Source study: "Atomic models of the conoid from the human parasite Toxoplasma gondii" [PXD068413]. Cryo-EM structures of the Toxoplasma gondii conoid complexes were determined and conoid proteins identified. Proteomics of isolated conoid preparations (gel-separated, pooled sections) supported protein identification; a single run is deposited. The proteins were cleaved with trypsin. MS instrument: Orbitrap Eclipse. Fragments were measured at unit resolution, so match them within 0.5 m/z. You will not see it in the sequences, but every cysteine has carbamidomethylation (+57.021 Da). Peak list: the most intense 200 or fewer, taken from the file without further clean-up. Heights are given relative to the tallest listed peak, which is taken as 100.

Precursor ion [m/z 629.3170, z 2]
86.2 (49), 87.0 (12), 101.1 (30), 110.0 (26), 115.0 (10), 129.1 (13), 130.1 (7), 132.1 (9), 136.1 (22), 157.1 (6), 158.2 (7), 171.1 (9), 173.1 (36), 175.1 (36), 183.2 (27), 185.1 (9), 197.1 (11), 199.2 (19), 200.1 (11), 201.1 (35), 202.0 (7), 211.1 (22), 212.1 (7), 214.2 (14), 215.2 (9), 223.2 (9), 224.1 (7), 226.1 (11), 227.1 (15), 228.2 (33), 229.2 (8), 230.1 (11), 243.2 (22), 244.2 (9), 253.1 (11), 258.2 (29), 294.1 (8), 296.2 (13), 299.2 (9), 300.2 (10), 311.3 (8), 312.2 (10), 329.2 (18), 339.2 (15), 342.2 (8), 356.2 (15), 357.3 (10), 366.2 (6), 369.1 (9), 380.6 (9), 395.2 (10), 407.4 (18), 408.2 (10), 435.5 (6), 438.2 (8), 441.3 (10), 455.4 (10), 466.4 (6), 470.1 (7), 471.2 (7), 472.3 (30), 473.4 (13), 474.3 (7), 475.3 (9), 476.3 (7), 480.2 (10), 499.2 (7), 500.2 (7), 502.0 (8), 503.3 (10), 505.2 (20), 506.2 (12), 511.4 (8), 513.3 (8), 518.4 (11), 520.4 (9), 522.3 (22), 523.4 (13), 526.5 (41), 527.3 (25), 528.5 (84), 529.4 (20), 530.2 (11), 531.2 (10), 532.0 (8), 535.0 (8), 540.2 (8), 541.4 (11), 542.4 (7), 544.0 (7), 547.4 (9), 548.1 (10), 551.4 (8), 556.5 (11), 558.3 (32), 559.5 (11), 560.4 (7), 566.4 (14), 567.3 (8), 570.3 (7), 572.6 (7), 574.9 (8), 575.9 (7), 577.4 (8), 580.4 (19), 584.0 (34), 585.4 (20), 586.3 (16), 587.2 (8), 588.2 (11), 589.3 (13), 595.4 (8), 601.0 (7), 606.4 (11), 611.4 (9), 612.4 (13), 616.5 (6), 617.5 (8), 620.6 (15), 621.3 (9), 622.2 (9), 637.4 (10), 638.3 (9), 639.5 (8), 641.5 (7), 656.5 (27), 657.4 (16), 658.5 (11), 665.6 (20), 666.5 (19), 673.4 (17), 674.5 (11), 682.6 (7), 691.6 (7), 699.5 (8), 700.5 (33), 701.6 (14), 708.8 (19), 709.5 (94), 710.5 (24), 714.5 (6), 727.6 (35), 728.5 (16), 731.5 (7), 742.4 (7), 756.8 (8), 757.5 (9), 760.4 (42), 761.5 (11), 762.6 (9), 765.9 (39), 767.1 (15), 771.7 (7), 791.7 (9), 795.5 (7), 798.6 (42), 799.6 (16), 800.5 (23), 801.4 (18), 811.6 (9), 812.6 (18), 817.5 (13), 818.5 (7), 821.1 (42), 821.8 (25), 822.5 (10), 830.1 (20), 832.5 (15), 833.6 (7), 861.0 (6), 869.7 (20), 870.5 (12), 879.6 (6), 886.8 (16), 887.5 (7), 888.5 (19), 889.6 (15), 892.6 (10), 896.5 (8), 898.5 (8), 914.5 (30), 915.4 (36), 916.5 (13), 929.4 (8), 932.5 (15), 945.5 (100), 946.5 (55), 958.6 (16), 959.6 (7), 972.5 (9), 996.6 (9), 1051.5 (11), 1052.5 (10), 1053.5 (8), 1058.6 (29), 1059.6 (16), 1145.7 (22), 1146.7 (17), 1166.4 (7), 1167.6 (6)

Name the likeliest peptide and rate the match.
#1 SDPCAAALPLSR | 0.99

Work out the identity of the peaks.
- y4, 472.3
- y5 +L, 585.4
- y6 +A, 656.5
- y7 +A, 727.6
- y8 +A, 798.6
- y9 +C, 958.6
- y10++ +P, 528.5
- b3 +SDP, 300.2
- b7, 673.4
- b10 +LPL, 996.6
- y1-NH3, 158.2
- b2-H2O, 185.1
- b5-H2O, 513.3
- a5, 503.3
- y1 or a2, 175.1
- p-H2O++, 620.6
- immonium L/I, 86.2
- y4 M+1, 473.4
- y6 M+1, 657.4
- y7 M+1, 728.5
- y8 M+1, 799.6
- y9 M+1, 959.6

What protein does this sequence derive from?
Transmembrane protein (TGME49_293400, A0A125YRZ2), residues 126 to 137.

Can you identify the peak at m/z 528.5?
The signal at m/z 528.5 corresponds to y10++, namely the last 10 residues (PCAAALPLSR), charge 2+.

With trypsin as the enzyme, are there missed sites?
No missed sites.

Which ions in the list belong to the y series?
y4, y5, y6, y7, y8, y9 and y10.